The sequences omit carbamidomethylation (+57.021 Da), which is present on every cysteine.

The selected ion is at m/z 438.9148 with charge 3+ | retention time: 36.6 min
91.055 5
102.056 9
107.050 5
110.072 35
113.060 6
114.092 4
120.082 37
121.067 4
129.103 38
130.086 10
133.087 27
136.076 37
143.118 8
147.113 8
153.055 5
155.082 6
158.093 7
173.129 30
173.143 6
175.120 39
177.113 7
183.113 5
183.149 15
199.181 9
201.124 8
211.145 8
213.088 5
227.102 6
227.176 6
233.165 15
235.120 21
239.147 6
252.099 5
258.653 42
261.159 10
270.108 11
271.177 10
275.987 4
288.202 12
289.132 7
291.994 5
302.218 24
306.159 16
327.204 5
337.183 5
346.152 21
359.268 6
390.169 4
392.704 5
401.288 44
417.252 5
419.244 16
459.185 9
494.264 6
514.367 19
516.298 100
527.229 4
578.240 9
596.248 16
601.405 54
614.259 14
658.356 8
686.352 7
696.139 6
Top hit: FLVGPDGIPIMR 98%
Formula: C61H99N15O15S
Precursor error: +4.6 ppm
Explained intensity: 34%
What each peak is: 120.082 F immonium | 158.093 y1-NH3 | 175.120 y1 | 233.165 a2 | 258.653 y4 2+ | 261.159 b2 | 270.108 internal GPD | 289.132 y2-NH3 | 306.159 y2 | 392.704 y7-NH3 2+ | 417.252 b4 | 419.244 y3 | 516.298 y4 | 658.356 a7 | 686.352 b7
Probably mixed in: HPEYSVSLLLR (3+, m/z 438.58): 235.120 b2 | 288.202 y2 | 401.288 y3 | 527.229 b4 | 601.405 y5 | 614.259 b5

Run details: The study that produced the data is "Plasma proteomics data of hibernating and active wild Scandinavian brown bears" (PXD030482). The sample comes from Ursus arctos arctos. Plasma proteomics of wild subadult Scandinavian brown bears sampled during hibernation (winter) and in the active state (summer). Paired winter and summer samples from the same bears allow identification of proteins linked to hibernation physiology. enzyme=trypsin. Spectra from Q Exactive HF, fragmentation method HCD.